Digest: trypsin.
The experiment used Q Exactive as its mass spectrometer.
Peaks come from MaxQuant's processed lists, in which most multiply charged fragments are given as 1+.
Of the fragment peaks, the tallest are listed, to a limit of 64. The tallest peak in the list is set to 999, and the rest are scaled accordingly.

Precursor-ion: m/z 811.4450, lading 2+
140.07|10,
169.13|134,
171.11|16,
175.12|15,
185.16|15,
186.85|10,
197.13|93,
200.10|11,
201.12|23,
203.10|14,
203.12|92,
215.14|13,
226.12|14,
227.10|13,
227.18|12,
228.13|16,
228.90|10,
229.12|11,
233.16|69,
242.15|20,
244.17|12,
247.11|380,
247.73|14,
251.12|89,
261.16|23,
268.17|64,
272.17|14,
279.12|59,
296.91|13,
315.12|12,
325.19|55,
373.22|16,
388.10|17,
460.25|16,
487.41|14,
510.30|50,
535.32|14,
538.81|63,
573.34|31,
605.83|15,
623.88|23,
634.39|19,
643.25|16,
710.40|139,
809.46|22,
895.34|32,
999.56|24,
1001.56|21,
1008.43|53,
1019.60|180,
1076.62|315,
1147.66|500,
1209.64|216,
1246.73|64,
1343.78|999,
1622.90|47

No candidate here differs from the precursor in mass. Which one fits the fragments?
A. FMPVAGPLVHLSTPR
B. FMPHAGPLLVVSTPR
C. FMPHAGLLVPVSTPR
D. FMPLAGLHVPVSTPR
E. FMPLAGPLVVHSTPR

Option A.

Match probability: 99%
Peak annotations:
1343.78: y13
1147.66: y11
1076.62: y10
1019.60: y9
710.40: y6
169.13: internal PV-CO
197.13: internal PV
251.12: a2
1246.73: y12
268.17: internal PVA
538.81: y10(2+)
279.12: b2
325.19: internal PVAG
510.30: y9(2+)
573.34: y5
201.12: internal LS
809.46: y7
171.11: internal VA
373.22: y3
228.13: internal VAG
460.25: y4
175.12: y1
226.12: internal AGP
272.17: y2
535.32: internal PVAGPL